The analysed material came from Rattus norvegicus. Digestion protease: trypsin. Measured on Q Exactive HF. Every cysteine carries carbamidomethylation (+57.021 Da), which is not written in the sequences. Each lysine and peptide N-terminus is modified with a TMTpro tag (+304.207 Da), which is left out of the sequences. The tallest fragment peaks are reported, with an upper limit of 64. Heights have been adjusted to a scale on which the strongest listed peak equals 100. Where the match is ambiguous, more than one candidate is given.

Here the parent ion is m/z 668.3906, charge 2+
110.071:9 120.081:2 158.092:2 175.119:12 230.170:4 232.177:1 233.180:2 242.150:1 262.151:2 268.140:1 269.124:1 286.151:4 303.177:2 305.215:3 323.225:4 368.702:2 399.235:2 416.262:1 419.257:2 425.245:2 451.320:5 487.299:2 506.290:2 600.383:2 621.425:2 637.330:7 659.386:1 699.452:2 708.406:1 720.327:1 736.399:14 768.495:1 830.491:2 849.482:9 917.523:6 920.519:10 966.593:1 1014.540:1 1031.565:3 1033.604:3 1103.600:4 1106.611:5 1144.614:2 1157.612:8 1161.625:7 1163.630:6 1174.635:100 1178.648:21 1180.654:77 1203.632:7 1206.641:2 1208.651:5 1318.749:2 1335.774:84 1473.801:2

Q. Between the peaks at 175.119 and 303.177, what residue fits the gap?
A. The interval measures 128.058 and matches glutamine (Q), residue mass 128.059.

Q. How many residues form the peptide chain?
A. 9 residues long.

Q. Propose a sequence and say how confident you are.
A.
  NSMVLALQR	confident

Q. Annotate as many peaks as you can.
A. 158.09 (y1-17), 175.12 (y1), 286.15 (y2-17), 303.18 (y2), 305.22 (whole tag), 399.24 (y3-17), 416.26 (y3), 419.26 (b1), 487.30 (y4), 506.29 (b2), 600.38 (y5), 637.33 (b3), 659.39 (parent-18(2+)), 699.45 (y6), 708.41 (a4), 736.40 (b4), 830.49 (y7), 849.48 (b5), 917.52 (y8), 920.52 (b6), 1033.60 (b7), 1335.77 (parent)

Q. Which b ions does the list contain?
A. b1, b2, b3, b4, b5, b6 and b7.

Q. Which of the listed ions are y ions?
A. y1, y2, y3, y4, y5, y6, y7 and y8.

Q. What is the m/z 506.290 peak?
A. mz=506.290; ion=b2; description=the first 2 residues (NS), charge 1+